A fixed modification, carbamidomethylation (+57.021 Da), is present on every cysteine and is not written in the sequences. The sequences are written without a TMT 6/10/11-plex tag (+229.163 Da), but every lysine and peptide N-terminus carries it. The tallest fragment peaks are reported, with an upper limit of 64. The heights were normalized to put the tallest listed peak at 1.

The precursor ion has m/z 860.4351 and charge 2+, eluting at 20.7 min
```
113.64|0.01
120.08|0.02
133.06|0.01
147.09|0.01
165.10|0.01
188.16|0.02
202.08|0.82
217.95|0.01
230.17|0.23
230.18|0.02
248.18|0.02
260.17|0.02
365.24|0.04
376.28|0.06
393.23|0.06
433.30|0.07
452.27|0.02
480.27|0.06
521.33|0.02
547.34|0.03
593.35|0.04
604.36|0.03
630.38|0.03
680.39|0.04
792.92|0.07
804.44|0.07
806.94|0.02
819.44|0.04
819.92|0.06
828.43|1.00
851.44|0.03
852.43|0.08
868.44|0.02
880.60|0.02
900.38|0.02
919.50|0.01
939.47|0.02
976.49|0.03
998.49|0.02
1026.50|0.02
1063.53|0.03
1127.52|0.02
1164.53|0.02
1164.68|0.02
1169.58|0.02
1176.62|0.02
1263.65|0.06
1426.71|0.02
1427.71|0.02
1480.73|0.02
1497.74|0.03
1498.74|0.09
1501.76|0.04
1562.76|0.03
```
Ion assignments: 230.17 = whole tag, 365.24 = a1+, 376.28 = y1+, 393.23 = b1+, 433.30 = y2+, 452.27 = a2+, 480.27 = b2+, 547.34 = y3+, 593.35 = b3+, 630.38 = y4-CH4SO+, 680.39 = b4+, 804.44 = y6-CH4SO+, 828.43 = p-CH4SO++, 851.44 = p-H2O++, 852.43 = b6+, 868.44 = y6+, 939.47 = b7+, 976.49 = y8-CH4SO+, 1026.50 = b8+, 1063.53 = y9-CH4SO+, 1127.52 = y9+, 1176.62 = y10-CH4SO+, 1263.65 = y11-CH4SO+
Rank 1: YSLSGDSSM[+15.9949]NGK
ID confidence: 99%
Mods: oxidation on M9; Chemical formula: C66[13C]8H120N16[15N]2O26S; Calculated monoisotopic mass: 1718.8551 Da; Precursor mass error: +0.3 ppm; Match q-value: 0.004; Protein: TerD family protein (EU348_05440, A0A411DJW9); Protein positions: 173-184

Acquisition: The sample is from Chryseobacterium sp. P567. Experimental condition: strain: WX1; material: cells; time: 24 h; medium: doxycycline degradation medium. Proteins were digested with trypsin. For these measurements the instrument was Orbitrap Exploris 480 and fragmentation was done by HCD.